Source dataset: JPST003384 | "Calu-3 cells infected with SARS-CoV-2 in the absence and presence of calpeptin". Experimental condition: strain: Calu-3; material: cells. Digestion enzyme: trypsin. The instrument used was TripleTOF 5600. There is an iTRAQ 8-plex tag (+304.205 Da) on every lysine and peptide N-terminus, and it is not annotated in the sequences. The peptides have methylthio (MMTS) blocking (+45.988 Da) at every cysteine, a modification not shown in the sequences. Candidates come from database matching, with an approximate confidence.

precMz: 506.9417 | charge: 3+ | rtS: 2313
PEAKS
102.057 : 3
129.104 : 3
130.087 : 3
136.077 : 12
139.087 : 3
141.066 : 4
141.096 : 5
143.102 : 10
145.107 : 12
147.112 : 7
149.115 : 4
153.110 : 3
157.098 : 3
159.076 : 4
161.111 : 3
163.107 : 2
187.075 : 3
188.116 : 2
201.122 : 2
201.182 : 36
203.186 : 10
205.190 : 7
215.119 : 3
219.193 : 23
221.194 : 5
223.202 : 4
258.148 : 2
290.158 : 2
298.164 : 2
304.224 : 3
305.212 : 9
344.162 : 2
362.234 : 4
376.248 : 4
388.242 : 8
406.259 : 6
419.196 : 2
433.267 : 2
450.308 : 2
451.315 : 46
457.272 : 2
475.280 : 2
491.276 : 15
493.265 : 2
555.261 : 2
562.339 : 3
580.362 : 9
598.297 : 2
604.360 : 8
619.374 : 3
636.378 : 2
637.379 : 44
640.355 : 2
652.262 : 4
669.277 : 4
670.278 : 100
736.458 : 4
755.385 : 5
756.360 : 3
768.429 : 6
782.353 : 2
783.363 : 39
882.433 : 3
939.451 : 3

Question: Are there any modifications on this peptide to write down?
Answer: Nope.

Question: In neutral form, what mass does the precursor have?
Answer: Computed: 1517.803 Da. Method: (m/z − 1.00728) × 3.

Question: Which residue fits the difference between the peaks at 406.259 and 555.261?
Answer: It works out to 149.002, which fits cysteine (C) with methylthio (MMTS) blocking (residue mass 148.997).

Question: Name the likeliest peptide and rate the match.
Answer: TCDLVGEK
Confidence: near certain

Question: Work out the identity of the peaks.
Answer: internal VG = 157.10, intact tag = 305.21, b1 = 406.26, y1 = 451.32, b2 = 555.26, y2 = 580.36, y3-H2O = 619.37, y3 = 637.38, b3-H2O = 652.26, b3 = 670.28, y4 = 736.46, b4 = 783.36, b5 = 882.43, b6 = 939.45

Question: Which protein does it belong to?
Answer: Cation-dependent mannose-6-phosphate receptor (M6PR, P20645), residues 31 to 38.

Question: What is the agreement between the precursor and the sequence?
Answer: The calculated m/z equals 506.9420; accordingly, the error equals -0.7 ppm.